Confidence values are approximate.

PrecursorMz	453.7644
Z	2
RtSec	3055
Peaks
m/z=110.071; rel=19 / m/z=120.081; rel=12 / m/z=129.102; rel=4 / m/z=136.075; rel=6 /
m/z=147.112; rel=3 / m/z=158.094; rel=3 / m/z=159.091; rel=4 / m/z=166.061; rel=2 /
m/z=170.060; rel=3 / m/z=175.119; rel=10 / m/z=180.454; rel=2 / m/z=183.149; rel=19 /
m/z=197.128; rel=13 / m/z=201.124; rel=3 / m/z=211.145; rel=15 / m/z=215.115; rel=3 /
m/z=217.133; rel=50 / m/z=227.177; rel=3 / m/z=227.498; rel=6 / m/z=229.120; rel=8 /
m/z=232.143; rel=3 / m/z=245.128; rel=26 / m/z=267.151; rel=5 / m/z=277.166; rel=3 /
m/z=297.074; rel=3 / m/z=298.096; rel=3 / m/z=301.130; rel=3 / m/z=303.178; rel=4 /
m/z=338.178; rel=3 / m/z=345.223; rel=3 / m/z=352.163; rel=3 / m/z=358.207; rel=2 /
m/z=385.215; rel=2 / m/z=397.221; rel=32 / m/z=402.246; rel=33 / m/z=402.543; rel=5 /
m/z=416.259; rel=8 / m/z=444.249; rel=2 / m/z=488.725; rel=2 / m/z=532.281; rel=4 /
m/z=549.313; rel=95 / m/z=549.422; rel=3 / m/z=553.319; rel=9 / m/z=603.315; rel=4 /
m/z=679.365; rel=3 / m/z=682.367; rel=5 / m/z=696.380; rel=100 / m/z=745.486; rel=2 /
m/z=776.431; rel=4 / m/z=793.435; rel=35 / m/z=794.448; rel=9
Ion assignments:
* 696.380 = y6
* 549.313 = y5
* 217.133 = internal-PF-CO
* 793.435 = y7
* 402.246 = y4
* 397.221 = y7²⁺
* 245.128 = internal-PF
* 183.149 = a2
* 211.145 = b2
* 120.081 = immonium F
* 175.119 = y1
* 532.281 = y5-NH3
* 352.163 = internal-FFG
* 345.223 = y3
* 232.143 = y2
* 679.365 = y6-NH3
* 215.115 = y2-NH3
* 158.094 = y1-NH3
* 385.215 = y4-NH3
* 358.207 = b3
Potential peptides:
1. LPFFGLGR (near certain, 99%)
Modifications: none | Chemical formula: C45H67N11O9 | Share of listed intensity explained: 75% | Bond coverage: 7 of 7 | Organism: Bos taurus | Precursor neutral mass: 905.514 Da

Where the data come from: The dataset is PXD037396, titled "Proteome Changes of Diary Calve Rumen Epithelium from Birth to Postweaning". Sample source (organism): Bos taurus. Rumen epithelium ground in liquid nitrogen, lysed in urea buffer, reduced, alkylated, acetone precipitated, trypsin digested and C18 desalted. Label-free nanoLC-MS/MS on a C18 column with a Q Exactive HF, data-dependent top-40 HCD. Sample details: strain: Holstein; material: rumen epithelium. Protease: trypsin. The mass spectrometer used was Q Exactive HF, with HCD as the fragmentation method.